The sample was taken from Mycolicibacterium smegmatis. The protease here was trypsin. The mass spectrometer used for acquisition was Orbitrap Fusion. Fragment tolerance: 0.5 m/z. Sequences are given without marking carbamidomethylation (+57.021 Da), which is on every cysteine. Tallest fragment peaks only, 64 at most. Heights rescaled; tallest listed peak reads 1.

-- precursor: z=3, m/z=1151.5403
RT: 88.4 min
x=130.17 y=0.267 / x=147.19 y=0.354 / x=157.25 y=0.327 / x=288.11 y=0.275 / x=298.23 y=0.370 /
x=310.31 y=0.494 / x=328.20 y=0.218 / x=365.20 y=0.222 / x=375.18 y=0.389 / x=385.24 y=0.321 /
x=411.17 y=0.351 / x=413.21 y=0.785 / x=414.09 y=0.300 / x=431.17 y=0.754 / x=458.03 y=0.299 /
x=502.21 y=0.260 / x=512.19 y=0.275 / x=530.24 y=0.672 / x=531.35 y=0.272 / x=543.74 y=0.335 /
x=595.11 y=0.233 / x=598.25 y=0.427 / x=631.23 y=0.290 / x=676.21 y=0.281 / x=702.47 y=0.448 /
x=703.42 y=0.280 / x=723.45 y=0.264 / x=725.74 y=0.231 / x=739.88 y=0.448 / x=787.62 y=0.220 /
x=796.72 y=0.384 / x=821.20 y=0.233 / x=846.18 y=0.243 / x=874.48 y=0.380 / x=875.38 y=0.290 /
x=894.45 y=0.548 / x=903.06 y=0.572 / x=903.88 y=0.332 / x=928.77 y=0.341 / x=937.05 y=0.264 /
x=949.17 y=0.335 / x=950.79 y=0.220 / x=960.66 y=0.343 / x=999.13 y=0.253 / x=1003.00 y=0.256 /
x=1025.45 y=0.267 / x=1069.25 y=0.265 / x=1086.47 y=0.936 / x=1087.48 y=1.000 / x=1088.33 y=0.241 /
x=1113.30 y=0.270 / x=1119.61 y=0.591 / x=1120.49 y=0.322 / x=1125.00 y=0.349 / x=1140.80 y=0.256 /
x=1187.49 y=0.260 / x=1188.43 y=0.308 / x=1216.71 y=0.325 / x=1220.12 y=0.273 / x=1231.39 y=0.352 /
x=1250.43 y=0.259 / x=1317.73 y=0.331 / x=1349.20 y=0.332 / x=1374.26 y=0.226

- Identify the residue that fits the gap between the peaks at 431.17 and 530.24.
  A residue mass of 99.07, that of valine (V), matches the observed gap of 99.07.

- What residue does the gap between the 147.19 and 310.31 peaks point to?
  Here the gap is 163.12, a match for tyrosine (Y) with its residue mass of 163.06.

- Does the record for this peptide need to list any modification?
  Yes. Reportable: oxidation on M18.

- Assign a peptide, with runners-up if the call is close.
  EWDVLLHADRDGALVNLM[+15.9949]NSTPDGDYQTYK (0.99)

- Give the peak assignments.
  y1-NH3 (130.17), y1 (147.19), a2 (288.11), y2 (310.31), y3 (411.17), b3-H2O (413.21), b3-H2O isotope (414.09), b3 (431.17), b4-H2O (512.19), b4 (530.24), b4 isotope (531.35), y9²⁺ (543.74), b11²⁺ (676.21), y5 (702.47), b13²⁺ (739.88), b14²⁺ (796.72), b15²⁺ (846.18), y7 (874.48), b16²⁺ (903.06), y9 (1086.47), y10 (1187.49), y24²⁺ (1349.20)